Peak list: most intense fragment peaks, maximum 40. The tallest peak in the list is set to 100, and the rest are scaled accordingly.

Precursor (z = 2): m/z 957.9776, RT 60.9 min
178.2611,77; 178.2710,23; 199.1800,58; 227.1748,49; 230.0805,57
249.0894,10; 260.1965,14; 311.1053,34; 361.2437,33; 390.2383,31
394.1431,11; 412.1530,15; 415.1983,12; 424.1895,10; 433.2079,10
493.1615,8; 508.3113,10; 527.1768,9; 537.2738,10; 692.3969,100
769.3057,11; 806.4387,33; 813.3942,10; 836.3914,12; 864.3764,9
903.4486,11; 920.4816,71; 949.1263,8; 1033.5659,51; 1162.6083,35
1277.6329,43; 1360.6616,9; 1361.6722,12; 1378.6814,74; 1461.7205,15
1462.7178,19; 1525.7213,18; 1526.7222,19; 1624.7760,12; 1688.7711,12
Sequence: ILYM[+15.9949]TDEINNPSFTIK
Reliability: 99%
Modified residues: oxidation on M4
Elemental formula: C86H135N19O28S
Precursor mass error: -2.0 ppm
Intensity explained: 80%
Observed mass: 1913.941 Da
Stretches of unproven order: P11-S12, I15-K16
Ion assignments: a2+ at 199.1800 | b2+ at 227.1748 | internal-M[+15.9949]T at 249.0894 | y2+ at 260.1965 | internal-YM[+15.9949] at 311.1053 | y3+ at 361.2437 | b3+ at 390.2383 | internal-YM[+15.9949]T-H2O at 394.1431 | internal-YM[+15.9949]T at 412.1530 | internal-LYM[+15.9949] at 424.1895 | internal-PSFT at 433.2079 | internal-M[+15.9949]TDE at 493.1615 | y4+ at 508.3113 | internal-YM[+15.9949]TD at 527.1768 | b4+ at 537.2738 | y6+ at 692.3969 | y7+ at 806.4387 | b7-H2O+ at 864.3764 | y8-NH3+ at 903.4486 | y8+ at 920.4816 | y9+ at 1033.5659 | y10+ at 1162.6083 | y11+ at 1277.6329 | y12-H2O+ at 1360.6616 | y12-H2O+ isotope at 1361.6722 | y12+ at 1378.6814 | y13-CH4SO+ at 1461.7205 | y13-CH4SO+ isotope at 1462.7178 | y13+ at 1525.7213 | y13+ isotope at 1526.7222 | y14-CH4SO+ at 1624.7760 | y14+ at 1688.7711

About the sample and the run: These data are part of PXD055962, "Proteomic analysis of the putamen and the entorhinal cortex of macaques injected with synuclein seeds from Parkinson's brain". The sample: organism: Papio (baboon). The sample was digested using trypsin. Recorded with HCD fragmentation (instrument: Orbitrap Fusion Lumos).